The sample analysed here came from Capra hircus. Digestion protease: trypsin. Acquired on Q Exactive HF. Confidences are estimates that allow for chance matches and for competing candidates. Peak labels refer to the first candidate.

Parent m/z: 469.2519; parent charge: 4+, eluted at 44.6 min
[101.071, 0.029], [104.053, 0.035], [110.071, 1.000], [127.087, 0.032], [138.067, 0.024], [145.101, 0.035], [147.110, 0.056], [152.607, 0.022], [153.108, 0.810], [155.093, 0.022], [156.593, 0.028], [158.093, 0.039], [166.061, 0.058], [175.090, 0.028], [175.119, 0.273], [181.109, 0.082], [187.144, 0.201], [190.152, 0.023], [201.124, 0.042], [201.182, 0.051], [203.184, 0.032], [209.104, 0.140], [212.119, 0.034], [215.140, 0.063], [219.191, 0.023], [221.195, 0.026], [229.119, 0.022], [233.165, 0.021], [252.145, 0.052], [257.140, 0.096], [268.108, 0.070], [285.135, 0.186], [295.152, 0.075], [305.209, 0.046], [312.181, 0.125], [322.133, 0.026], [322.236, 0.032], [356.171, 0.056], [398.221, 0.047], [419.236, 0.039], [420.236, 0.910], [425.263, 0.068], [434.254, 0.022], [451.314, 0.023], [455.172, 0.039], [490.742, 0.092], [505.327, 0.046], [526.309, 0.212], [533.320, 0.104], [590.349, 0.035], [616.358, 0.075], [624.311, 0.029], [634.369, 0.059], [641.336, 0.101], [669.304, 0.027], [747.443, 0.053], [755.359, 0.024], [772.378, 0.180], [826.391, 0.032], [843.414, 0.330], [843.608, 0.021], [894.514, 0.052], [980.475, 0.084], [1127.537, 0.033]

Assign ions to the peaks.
{"175.119": "y1 +R", "312.181": "y2 +H", "156.593": "y2²⁺", "425.263": "y3 +L", "526.309": "y4 +T", "641.336": "y5 +D", "772.378": "y6 +M", "843.414": "y7 +A", "980.475": "y8 +H", "490.742": "y8²⁺", "1127.537": "y9 +F", "420.236": "b1 +(+304.21)-D", "533.320": "b2 +I", "634.369": "b3 +T", "747.443": "b4 +L", "894.514": "b5 +F", "158.093": "y1-NH3", "295.152": "y2-NH3", "624.311": "y5-NH3", "755.359": "y6-NH3", "826.391": "y7-NH3", "616.358": "b3-H2O", "505.327": "a2", "181.109": "internal HA-CO", "187.144": "internal IT-CO", "209.104": "internal HA", "215.140": "internal IT", "257.140": "internal FH-CO", "285.135": "internal FH", "356.171": "internal FHA", "398.221": "internal LFH", "455.172": "internal HAMD", "104.053": "M immonium", "110.071": "H immonium"}

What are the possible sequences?
- (+304.21)-DITLFHAMDTLHR, 0.99

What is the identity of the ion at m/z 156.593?
The m/z 156.593 peak is y2²⁺, meaning the last 2 residues (HR), charge 2+.

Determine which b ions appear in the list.
b1, b2, b3, b4 and b5.

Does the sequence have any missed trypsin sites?
Zero missed sites.